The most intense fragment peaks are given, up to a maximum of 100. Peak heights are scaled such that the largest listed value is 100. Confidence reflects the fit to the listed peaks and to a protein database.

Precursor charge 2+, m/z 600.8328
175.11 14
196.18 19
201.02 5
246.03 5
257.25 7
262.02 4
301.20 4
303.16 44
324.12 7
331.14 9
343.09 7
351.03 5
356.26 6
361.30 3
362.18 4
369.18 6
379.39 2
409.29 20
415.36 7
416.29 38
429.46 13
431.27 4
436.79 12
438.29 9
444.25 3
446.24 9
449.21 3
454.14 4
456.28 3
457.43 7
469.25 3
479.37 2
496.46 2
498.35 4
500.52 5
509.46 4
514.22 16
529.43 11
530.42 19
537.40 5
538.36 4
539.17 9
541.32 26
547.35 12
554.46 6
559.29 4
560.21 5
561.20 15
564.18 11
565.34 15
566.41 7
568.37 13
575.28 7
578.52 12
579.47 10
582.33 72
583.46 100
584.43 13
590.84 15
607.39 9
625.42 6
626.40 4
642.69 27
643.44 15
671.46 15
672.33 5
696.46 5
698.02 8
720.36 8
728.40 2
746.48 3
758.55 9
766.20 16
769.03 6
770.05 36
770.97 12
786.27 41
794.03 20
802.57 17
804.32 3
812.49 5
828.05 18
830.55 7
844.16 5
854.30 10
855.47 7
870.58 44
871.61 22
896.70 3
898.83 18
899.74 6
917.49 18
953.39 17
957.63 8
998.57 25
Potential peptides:
1) DSGADILLLQR, confident
Mods: none
Elemental formula: C51H89N15O18
Theoretical neutral mass: 1199.6510 Da
Mass error: +0.0 ppm
Cleavages seen: 7 of 10
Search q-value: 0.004
Source protein: Plipastatin synthase subunit A (ppsA, P39845)
Explained peaks:
303.16	y2
416.29	y3
529.43	y4
642.69	y5
870.58	y7
998.57	y9
331.14	b4
446.24	b5
559.29	b6
625.42	y5-NH3
541.32	b6-H2O
175.11	y1 or a2
871.61	y7 iso1

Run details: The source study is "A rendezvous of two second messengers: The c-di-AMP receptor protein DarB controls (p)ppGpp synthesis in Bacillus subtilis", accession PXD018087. This one is from Bacillus subtilis subsp. subtilis str. 168. Recorded for this sample: strain: 168; material: affinity pull-down eluate; extract: SDS-PAGE gel band, in-gel trypsin digest. Peptides were produced with trypsin as the protease. Fragmentation mode: CID. Expect fragment mass errors of up to 0.5 m/z.